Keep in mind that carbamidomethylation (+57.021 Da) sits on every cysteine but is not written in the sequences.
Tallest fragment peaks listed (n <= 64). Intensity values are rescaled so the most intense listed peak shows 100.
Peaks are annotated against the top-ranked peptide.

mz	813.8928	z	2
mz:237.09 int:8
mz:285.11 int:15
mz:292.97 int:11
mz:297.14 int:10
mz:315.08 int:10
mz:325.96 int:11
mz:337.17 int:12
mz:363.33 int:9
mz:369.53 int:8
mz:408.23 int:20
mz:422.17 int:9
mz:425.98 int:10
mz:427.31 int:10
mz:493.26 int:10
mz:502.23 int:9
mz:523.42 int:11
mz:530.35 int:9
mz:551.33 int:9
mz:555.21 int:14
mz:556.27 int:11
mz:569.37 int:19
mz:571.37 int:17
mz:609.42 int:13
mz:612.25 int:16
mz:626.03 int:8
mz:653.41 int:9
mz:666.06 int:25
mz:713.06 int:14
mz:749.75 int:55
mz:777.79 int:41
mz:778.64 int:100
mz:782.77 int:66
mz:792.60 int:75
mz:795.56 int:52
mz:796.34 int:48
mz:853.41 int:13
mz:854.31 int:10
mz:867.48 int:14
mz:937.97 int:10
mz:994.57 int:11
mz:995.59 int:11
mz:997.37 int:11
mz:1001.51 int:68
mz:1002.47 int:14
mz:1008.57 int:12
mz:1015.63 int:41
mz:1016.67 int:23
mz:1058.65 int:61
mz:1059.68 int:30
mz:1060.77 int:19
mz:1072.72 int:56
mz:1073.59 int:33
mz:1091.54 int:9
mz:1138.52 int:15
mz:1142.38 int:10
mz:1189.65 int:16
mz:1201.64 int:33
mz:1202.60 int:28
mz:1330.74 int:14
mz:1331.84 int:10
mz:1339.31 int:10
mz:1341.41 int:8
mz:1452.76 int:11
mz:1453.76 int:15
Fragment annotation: y4 530.35, y9 1015.63, y10 +G 1072.72, y11 +E 1201.64, y12 +E 1330.74, y12(2+) 666.06, y14(2+) +PA 749.75, y15(2+) +G 778.64, b4 297.14, b6 +EE 555.21, b7 +G 612.25, b10 +PSG 853.41, b15 1452.76, b5-H2O 408.23, y9 13C 1016.67, y10 13C 1073.59, y11 13C 1202.60, y12 13C 1331.84
Top candidate: AGPAEEGPSGPM[Oxidation]E[Methyl]VLR (confidence 0.65); or AGPAEE[Methyl]GPSGPM[Oxidation]EVLR (confidence 0.15)
Precursor neutral mass: 1625.771 Da

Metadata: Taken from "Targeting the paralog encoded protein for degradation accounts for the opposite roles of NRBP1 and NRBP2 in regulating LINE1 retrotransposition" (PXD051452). The sample comes from Homo sapiens. Experimental condition: strain: MCF-7; material: cells; extract: immunoprecipitate, in-gel trypsin digest. The sample was digested using trypsin. Expect fragment mass errors of up to 0.5 m/z.